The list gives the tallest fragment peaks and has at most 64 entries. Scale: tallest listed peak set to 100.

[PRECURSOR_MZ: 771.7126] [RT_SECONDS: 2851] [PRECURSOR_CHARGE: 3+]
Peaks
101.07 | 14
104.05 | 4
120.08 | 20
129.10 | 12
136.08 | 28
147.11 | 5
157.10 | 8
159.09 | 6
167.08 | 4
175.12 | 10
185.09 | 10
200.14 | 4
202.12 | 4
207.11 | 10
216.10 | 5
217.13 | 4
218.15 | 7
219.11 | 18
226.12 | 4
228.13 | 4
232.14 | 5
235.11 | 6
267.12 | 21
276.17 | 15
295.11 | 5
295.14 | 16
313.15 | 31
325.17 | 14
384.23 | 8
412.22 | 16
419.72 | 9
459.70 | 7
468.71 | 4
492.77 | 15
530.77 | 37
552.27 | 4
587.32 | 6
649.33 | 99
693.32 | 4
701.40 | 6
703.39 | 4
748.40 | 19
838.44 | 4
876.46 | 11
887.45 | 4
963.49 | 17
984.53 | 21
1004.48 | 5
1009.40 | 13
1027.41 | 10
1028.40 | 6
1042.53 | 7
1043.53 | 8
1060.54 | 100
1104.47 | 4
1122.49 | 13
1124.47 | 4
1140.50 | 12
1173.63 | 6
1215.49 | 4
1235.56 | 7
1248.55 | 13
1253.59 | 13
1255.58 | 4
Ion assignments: 101.07 = Q immonium, 120.08 = F immonium, 129.10 = a2, 136.08 = Y immonium, 157.10 = b2, 167.08 = internal PS-H2O, 175.12 = y1, 185.09 = internal PS, 200.14 = internal QV-CO, 216.10 = internal SQ, 228.13 = internal QV, 276.17 = y2, 295.14 = internal PSQ-H2O, 313.15 = internal PSQ, 325.17 = y5^2, 412.22 = internal PSQV, 530.77 = y9^2, 552.27 = y4, 587.32 = y10^2, 649.33 = y5, 693.32 = b7, 748.40 = y6, 876.46 = y7, 963.49 = y8, 1009.40 = b10-H2O, 1027.41 = b10, 1042.53 = y9-H2O, 1043.53 = y9-H2O iso1, 1060.54 = y9, 1122.49 = b11-H2O, 1140.50 = b11, 1173.63 = y10, 1235.56 = b12-H2O, 1253.59 = b12
ID: VGYGTSQSC(cam)SLLPSQVPFETR (confidence 99%)
PTMs: carbamidomethylation on C9; Formula: C100H157N27O34S; Matched intensity: 73%; Bond coverage: 12 of 20; Protein match: Phosphatidylinositol-3,5-bisphosphate 3-phosphatase MTMR3 (MTMR3, Q13615); Taxon: Homo sapiens; Observed mass: 2312.116 Da; Stretches of unproven order: V1-G2, Y3-Q7, S8-S10, F18-E19

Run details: This one is from Homo sapiens. Recorded for this sample: strain: HEK293T; medium: DMEM with 10% fetal calf serum and 2 mM glutamine; method: Q Exactive, HCD, label-free. Protease: trypsin. The data were collected using HCD fragmentation.